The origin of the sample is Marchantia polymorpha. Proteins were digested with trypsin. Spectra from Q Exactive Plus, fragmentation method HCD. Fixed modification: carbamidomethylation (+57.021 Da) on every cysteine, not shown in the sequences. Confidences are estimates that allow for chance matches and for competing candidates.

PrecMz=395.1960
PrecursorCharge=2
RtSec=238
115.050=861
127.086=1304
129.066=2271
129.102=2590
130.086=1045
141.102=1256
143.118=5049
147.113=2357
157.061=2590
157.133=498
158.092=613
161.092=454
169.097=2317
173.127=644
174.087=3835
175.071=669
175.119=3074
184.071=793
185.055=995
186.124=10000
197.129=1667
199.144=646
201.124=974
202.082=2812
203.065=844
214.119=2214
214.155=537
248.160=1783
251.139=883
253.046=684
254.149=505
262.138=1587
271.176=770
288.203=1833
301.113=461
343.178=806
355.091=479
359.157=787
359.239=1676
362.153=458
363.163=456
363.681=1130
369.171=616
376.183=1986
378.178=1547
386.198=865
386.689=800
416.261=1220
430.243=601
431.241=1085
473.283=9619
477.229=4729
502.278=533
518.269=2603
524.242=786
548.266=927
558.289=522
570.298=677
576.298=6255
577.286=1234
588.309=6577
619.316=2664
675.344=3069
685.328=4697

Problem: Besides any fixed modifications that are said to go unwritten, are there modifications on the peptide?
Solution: No, none to report.

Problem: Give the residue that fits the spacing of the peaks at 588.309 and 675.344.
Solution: The spacing of 87.035 matches serine (S), whose residue mass is 87.032.

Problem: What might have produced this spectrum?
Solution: NSDGGALR, probability 99%

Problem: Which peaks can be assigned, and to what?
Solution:
| m/z | ion |
|---|---|
| 158.09 | y1-NH3 |
| 174.09 | a2 |
| 175.12 | y1 |
| 184.07 | b2-H2O |
| 185.06 | b2-NH3 |
| 202.08 | b2 |
| 271.18 | y2-NH3 |
| 288.20 | y2 |
| 301.11 | int(DGGA) |
| 359.24 | y3 |
| 416.26 | y4 |
| 473.28 | y5 |
| 570.30 | y6-H2O |
| 588.31 | y6 |
| 675.34 | y7 |

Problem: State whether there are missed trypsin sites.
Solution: No site was missed.

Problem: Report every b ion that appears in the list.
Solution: b2.

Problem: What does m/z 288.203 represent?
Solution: Peak at m/z 288.203, assigned y2: the last 2 residues (LR), charge 1+.

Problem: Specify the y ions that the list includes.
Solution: y1, y2, y3, y4, y5, y6 and y7.